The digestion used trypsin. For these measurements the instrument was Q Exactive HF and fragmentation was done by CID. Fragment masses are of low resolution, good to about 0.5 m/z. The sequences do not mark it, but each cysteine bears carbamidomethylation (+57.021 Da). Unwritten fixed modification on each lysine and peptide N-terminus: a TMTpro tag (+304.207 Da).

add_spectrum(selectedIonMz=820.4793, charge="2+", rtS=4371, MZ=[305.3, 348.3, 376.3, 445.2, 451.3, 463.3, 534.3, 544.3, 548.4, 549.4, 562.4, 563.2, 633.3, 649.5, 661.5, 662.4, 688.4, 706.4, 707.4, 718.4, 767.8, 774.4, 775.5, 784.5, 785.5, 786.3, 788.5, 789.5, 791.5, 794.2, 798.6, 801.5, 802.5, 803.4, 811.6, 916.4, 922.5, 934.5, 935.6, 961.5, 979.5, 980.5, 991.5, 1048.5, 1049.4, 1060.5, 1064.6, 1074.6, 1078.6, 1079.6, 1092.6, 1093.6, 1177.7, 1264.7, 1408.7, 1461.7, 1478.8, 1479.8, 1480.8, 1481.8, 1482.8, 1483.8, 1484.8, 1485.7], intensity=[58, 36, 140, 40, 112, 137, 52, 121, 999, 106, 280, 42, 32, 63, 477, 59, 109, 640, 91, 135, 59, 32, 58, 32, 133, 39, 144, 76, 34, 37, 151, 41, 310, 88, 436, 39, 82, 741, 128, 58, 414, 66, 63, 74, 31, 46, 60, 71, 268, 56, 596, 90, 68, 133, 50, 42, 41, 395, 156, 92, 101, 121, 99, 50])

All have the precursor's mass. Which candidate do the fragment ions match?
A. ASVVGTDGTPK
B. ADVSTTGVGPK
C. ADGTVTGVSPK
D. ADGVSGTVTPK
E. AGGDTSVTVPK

The peptide is ASVVGTDGTPK (A).

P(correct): 99%
Peak annotations: 348.3 a1, 376.3 b1, 445.2 b2-H2O, 451.3 y1, 463.3 b2, 534.3 a3, 544.3 b3-H2O, 548.4 y2, 549.4 y2 iso1, 562.4 b3, 563.2 b3 iso1, 649.5 y3, 661.5 b4, 662.4 b4 iso1, 688.4 y4-H2O, 706.4 y4, 707.4 y4 iso1, 718.4 b5, 791.5 a6, 801.5 b6-H2O, 811.6 precursor-H2O 2+, 916.4 b7-H2O, 922.5 y6, 934.5 b7, 935.6 b7 iso1, 961.5 y7-H2O, 979.5 y7, 980.5 y7 iso1, 991.5 b8, 1060.5 y8-H2O, 1064.6 a9, 1074.6 b9-H2O, 1078.6 y8, 1079.6 y8 iso1, 1092.6 b9, 1093.6 b9 iso1, 1177.7 y9, 1264.7 y10